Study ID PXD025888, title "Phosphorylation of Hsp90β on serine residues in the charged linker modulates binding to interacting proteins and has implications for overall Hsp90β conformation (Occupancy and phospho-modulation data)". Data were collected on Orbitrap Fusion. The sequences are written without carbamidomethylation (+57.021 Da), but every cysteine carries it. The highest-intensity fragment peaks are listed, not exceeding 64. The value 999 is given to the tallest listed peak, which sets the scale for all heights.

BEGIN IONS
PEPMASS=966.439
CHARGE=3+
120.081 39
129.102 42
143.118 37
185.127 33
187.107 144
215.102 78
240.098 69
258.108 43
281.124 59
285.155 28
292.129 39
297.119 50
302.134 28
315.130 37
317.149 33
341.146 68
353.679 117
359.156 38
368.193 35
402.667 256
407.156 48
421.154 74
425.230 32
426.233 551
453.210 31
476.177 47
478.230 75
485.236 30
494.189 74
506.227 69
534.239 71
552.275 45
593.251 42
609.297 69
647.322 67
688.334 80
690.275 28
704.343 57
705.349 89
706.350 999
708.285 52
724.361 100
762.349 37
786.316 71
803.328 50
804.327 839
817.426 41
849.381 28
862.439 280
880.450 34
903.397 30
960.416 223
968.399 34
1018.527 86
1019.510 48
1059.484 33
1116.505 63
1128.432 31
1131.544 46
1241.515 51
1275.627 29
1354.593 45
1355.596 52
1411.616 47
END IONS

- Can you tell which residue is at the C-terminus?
  Residue: arginine (R).

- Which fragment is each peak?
  * 120.081 = imm. F
* 185.127 = y1
* 187.107 = a2
* 215.102 = b2
* 240.098 = int. EQ-H2O
* 258.108 = int. EQ
* 285.155 = int. QGV
* 292.129 = int. SGF
* 297.119 = y5(2+)
* 302.134 = b3
* 315.130 = int. EQG
* 341.146 = b4-H2O
* 353.679 = y8-H3PO4(2+)
* 359.156 = b4
* 402.667 = y8(2+)
* 407.156 = int. GFSD
* 421.154 = int. PYC
* 426.233 = y4
* 478.230 = a5
* 506.227 = b5
* 534.239 = int. PYCL
* 552.275 = y6-H3PO4
* 593.251 = b6
* 609.297 = y7-H3PO4
* 647.322 = int. PYCLL
* 690.275 = b7-H2O
* 704.343 = int. PYCLLG
* 706.350 = y8-H3PO4
* 708.285 = b7
* 786.316 = y8-H2O
* 804.327 = y8
* 862.439 = y10-H3PO4
* 903.397 = y9
* 960.416 = y10
* 968.399 = b9
* 1018.527 = y12-H3PO4
* 1059.484 = y11
* 1116.505 = y12
* 1128.432 = b10
* 1241.515 = b11
* 1275.627 = y14-H3PO4
* 1354.593 = b12
* 1355.596 = y14-H2O
* 1411.616 = b13

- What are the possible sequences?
  DVSGFSDPYCLLGIEQGVGVPGGS[Phospho]PGSR[Label:13C(6)15N(4)] - very high, 99%

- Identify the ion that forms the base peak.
  The peak at m/z 706.350 is the ion y8-H3PO4, which here means the last 8 residues (PGGSPGSR), charge 1+ after loss of phosphoric acid.

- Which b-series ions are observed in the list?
  b2, b3, b4, b5, b6, b7, b9, b10, b11, b12 and b13.

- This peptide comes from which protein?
  Protein unc-13 homolog D (UNC13D, Q70J99), residues 127 to 154.

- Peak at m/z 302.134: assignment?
  m/z 302.134 is due to b3, that is, the first 3 residues (DVS), charge 1+.